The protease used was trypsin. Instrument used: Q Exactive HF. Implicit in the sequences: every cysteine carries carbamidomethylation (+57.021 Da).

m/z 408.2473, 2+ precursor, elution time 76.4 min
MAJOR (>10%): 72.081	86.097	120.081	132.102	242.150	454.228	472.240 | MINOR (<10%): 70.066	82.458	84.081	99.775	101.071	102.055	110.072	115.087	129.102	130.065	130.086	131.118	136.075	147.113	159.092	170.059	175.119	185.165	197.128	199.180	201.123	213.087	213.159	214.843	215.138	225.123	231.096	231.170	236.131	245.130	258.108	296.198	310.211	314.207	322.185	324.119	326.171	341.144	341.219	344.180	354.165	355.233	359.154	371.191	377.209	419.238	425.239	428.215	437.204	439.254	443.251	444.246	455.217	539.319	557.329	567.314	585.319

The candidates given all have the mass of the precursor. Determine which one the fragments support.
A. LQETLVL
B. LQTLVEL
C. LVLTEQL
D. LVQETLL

A

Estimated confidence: 98%
Identified fragments: 86.097 imm L/I; 72.081 imm V; 132.102 y1; 242.150 b2; 472.240 b4; 454.228 b4-H2O; 326.171 internal ETL-H2O; 231.170 y2; 455.217 b4-NH3; 344.180 internal ETL; 341.144 internal QET-H2O; 258.108 internal QE; 371.191 b3; 567.314 b5-H2O; 213.159 y2-H2O; 101.071 imm Q; 557.329 a5; 215.138 internal TL; 585.319 b5; 225.123 b2-NH3; 213.087 internal ET-H2O; 359.154 internal QET; 296.198 internal TLV-H2O; 197.128 internal TL-H2O; 314.207 internal TLV; 102.055 imm E; 443.251 internal ETLV; 444.246 a4; 231.096 internal ET; 354.165 b3-NH3